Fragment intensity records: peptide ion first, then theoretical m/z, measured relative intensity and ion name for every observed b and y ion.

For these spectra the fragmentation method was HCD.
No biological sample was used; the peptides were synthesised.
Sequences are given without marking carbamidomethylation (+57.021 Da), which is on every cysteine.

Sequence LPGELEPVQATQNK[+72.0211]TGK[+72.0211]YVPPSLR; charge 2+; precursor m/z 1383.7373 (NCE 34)
mz=569.341 | i=100 | id=y5; mz=397.208 | i=20 | id=b4; mz=639.335 | i=14 | id=b6;
mz=1189.658 | i=9 | id=y10; mz=175.119 | i=9 | id=y1; mz=1088.610 | i=9 | id=y9;
mz=668.409 | i=7 | id=y6; mz=1732.923 | i=6 | id=y14; mz=472.288 | i=6 | id=y4;
mz=831.472 | i=6 | id=y7; mz=1803.960 | i=6 | id=y15; mz=1503.817 | i=5 | id=y12;
mz=211.144 | i=4 | id=b2; mz=835.456 | i=4 | id=b8; mz=1932.019 | i=3 | id=y16;
mz=510.292 | i=3 | id=b5; mz=1389.774 | i=3 | id=y11; mz=1631.875 | i=2 | id=y13;
mz=1031.588 | i=2 | id=y8; mz=963.515 | i=2 | id=b9

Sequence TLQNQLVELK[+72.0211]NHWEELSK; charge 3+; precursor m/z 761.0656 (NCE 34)
mz=215.139 | i=100 | id=b2; mz=792.407 | i=32 | id=y12 2+; mz=234.145 | i=22 | id=y2;
mz=147.113 | i=20 | id=y1; mz=1484.738 | i=18 | id=y11; mz=1042.495 | i=17 | id=y8;
mz=742.873 | i=17 | id=y11 2+; mz=848.949 | i=16 | id=y13 2+; mz=791.393 | i=16 | id=y6;
mz=1242.611 | i=14 | id=y9; mz=928.452 | i=12 | id=y7; mz=1583.806 | i=11 | id=y12;
mz=1355.695 | i=10 | id=y10; mz=347.229 | i=9 | id=y3; mz=605.314 | i=9 | id=y5;
mz=678.351 | i=9 | id=y10 2+; mz=476.271 | i=8 | id=y4; mz=621.809 | i=7 | id=y9 2+;
mz=970.000 | i=6 | id=y15 2+; mz=1696.891 | i=4 | id=y13; mz=457.241 | i=4 | id=b4;
mz=585.299 | i=4 | id=b5

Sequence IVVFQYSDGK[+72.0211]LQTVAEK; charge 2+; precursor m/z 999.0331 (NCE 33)
mz=213.160 | i=100 | id=b2; mz=1247.648 | i=60 | id=y11; mz=1410.711 | i=54 | id=y12;
mz=312.228 | i=41 | id=b3; mz=347.193 | i=37 | id=y3; mz=1045.589 | i=31 | id=y9;
mz=788.451 | i=31 | id=y7; mz=547.309 | i=29 | id=y5; mz=675.367 | i=23 | id=y6;
mz=1160.616 | i=20 | id=y10; mz=147.113 | i=19 | id=y1; mz=1538.770 | i=19 | id=y13;
mz=1685.838 | i=15 | id=y14; mz=446.261 | i=13 | id=y4; mz=276.155 | i=11 | id=y2;
mz=988.567 | i=6 | id=y8; mz=459.297 | i=5 | id=b4; mz=587.355 | i=5 | id=b5;
mz=1209.615 | i=4 | id=b10; mz=1784.906 | i=4 | id=y15; mz=750.419 | i=4 | id=b6

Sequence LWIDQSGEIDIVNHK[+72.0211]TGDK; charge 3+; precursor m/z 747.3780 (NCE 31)
mz=1083.579 | i=100 | id=y9; mz=300.171 | i=78 | id=b2; mz=147.113 | i=44 | id=y1;
mz=970.495 | i=40 | id=y8; mz=262.140 | i=28 | id=y2; mz=792.897 | i=27 | id=y14 2+;
mz=970.982 | i=22 | id=y17 2+; mz=656.340 | i=21 | id=b5; mz=656.349 | i=21 | id=y11 2+;
mz=871.427 | i=19 | id=y7; mz=914.440 | i=17 | id=y16 2+; mz=528.282 | i=17 | id=b4;
mz=413.255 | i=16 | id=b3; mz=436.217 | i=14 | id=y7 2+; mz=757.384 | i=14 | id=y6;
mz=542.293 | i=13 | id=y9 2+; mz=319.161 | i=13 | id=y3; mz=1047.510 | i=12 | id=b18 2+;
mz=1198.606 | i=11 | id=y10; mz=620.325 | i=11 | id=y5; mz=749.381 | i=9 | id=y13 2+;
mz=1497.754 | i=8 | id=y13; mz=1311.690 | i=8 | id=y11; mz=1042.520 | i=5 | id=b9;
mz=1584.786 | i=4 | id=y14; mz=961.486 | i=3 | id=b16 2+

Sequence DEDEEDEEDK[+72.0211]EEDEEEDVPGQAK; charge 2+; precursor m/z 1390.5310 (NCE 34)
mz=500.283 | i=100 | id=y5; mz=245.077 | i=25 | id=b2; mz=599.351 | i=12 | id=y6;
mz=489.146 | i=11 | id=b4; mz=403.230 | i=10 | id=y4; mz=360.104 | i=10 | id=b3;
mz=618.189 | i=5 | id=b5; mz=218.150 | i=4 | id=y2; mz=1474.618 | i=4 | id=y13;
mz=714.378 | i=4 | id=y7; mz=346.208 | i=3 | id=y3; mz=843.421 | i=3 | id=y8;
mz=1345.575 | i=3 | id=y12; mz=147.113 | i=2 | id=y1; mz=972.463 | i=2 | id=y9

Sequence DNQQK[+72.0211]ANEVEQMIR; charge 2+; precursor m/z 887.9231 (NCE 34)
mz=1089.536 | i=100 | id=y9; mz=1289.652 | i=57 | id=y10; mz=1018.499 | i=56 | id=y8;
mz=676.345 | i=27 | id=y5; mz=775.413 | i=27 | id=y6; mz=175.119 | i=24 | id=y1;
mz=547.302 | i=23 | id=y4; mz=904.456 | i=20 | id=y7; mz=1417.710 | i=19 | id=y11;
mz=358.136 | i=16 | id=b3; mz=230.077 | i=12 | id=b2; mz=486.194 | i=10 | id=b4;
mz=419.243 | i=9 | id=y3; mz=686.310 | i=9 | id=b5; mz=288.203 | i=7 | id=y2;
mz=1099.501 | i=4 | id=b9; mz=757.348 | i=3 | id=b6

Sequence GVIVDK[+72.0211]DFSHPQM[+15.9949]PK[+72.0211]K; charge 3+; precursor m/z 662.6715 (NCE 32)
mz=270.181 | i=100 | id=b3; mz=858.917 | i=79 | id=y13 2+; mz=809.383 | i=75 | id=y12 2+;
mz=157.097 | i=74 | id=b2; mz=816.428 | i=67 | id=y6; mz=444.282 | i=58 | id=y3;
mz=147.113 | i=38 | id=y1; mz=520.763 | i=36 | id=y8 2+; mz=651.811 | i=24 | id=y10 2+;
mz=799.420 | i=16 | id=b7; mz=347.229 | i=16 | id=y2; mz=719.376 | i=16 | id=y5;
mz=517.264 | i=14 | id=b9 2+; mz=1040.519 | i=10 | id=y8; mz=953.487 | i=9 | id=y7;
mz=369.250 | i=9 | id=b4; mz=751.869 | i=7 | id=y11 2+; mz=915.459 | i=6 | id=y14 2+;
mz=1302.615 | i=6 | id=y10; mz=594.298 | i=4 | id=y9 2+; mz=920.451 | i=4 | id=b15 2+;
mz=698.349 | i=4 | id=b12 2+; mz=634.320 | i=4 | id=b11 2+; mz=1033.520 | i=4 | id=b9;
mz=684.393 | i=2 | id=b6; mz=400.213 | i=1 | id=b7 2+; mz=820.393 | i=1 | id=b14 2+

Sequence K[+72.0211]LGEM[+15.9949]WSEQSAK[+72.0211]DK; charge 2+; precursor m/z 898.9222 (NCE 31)
mz=964.458 | i=100 | id=y8; mz=147.113 | i=73 | id=y1; mz=1150.537 | i=69 | id=y9;
mz=314.207 | i=69 | id=b2; mz=262.140 | i=58 | id=y2; mz=1483.637 | i=52 | id=y12;
mz=462.256 | i=52 | id=y3; mz=620.325 | i=48 | id=y5; mz=371.229 | i=44 | id=b3;
mz=877.426 | i=38 | id=y7; mz=533.293 | i=35 | id=y4; mz=748.384 | i=30 | id=y6;
mz=500.271 | i=27 | id=b4; mz=1297.573 | i=24 | id=y10; mz=647.307 | i=18 | id=b5;
mz=833.386 | i=10 | id=b6; mz=1177.519 | i=6 | id=b9; mz=649.290 | i=5 | id=y10 2+;
mz=1596.721 | i=4 | id=y13; mz=1335.589 | i=3 | id=b11; mz=525.234 | i=3 | id=b8 2+;
mz=798.864 | i=3 | id=y13 2+; mz=1426.615 | i=3 | id=y11; mz=742.322 | i=3 | id=y12 2+;
mz=920.418 | i=2 | id=b7; mz=632.779 | i=1 | id=b10 2+; mz=575.772 | i=1 | id=y9 2+;
mz=589.263 | i=1 | id=b9 2+; mz=768.356 | i=1 | id=b12 2+; mz=1535.705 | i=1 | id=b12;
mz=1650.732 | i=1 | id=b13; mz=713.811 | i=1 | id=y11 2+